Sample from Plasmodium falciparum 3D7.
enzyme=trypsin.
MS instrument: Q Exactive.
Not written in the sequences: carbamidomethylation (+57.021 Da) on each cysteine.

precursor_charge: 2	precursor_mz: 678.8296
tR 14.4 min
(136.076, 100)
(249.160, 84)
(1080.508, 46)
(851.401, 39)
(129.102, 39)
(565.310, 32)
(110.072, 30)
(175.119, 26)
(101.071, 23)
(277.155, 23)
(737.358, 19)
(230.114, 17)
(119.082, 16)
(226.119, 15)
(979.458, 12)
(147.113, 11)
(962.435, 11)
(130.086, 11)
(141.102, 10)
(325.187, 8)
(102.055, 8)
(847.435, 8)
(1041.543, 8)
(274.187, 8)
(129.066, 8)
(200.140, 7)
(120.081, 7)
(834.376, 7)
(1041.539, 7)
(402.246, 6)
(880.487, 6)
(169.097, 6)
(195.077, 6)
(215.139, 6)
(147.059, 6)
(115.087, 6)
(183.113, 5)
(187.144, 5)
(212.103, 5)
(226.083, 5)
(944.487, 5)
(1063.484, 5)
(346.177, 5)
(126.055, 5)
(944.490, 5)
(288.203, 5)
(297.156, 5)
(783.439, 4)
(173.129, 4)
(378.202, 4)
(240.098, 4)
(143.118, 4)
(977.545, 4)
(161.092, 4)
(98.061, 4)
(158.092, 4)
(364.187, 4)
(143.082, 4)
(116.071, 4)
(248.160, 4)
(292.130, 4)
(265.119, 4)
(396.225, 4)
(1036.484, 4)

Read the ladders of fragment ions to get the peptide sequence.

Given a precursor m/z of 678.8296 and a charge of 2+, the neutral mass equals 1355.645 Da.

y-ion ladder, read starting at the C-terminus, from H2O plus a proton (19.018):
y1 175.119: +156.101 = R
y2 274.187: +99.068 = V
y3 402.246: +128.059 = Q
y4 565.310: +163.064 = Y
y6 737.358: +172.048 = tentatively D + G, order unknown
y7 851.401: +114.043 = N
y8 979.458: +128.057 = Q
y9 1080.508: +101.050 = T
Between the last y ion and the whole peptide (MH+): 276.14 = tentatively L/I + Y, order unknown

From the N-terminus, the b series, with one proton (1.007) as its origin:
b2 277.155: +276.148 = tentatively L/I + Y, order unknown
b3 378.202: +101.047 = T

Partial sequence: <276.148>TQN<172.048>YQVR.

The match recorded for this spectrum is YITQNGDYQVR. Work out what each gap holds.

YI weighs 276.147, for the gap of 276.148.
GD weighs 172.048, for the gap of 172.048.
Peptide mass: 1355.647 Da (calculated).

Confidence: 99%
Annotation: 101.071 = Q immonium, 136.076 = Y immonium, 158.092 = y1-NH3, 175.119 = y1, 187.144 = int(IT-CO), 212.103 = int(TQ-H2O), 215.139 = int(IT), 230.114 = int(TQ), 249.160 = a2, 274.187 = y2, 277.155 = b2, 292.130 = int(YQ), 378.202 = b3, 402.246 = y3, 565.310 = y4, 737.358 = y6, 834.376 = y7-NH3, 851.401 = y7, 962.435 = y8-NH3, 979.458 = y8, 1063.484 = y9-NH3, 1080.508 = y9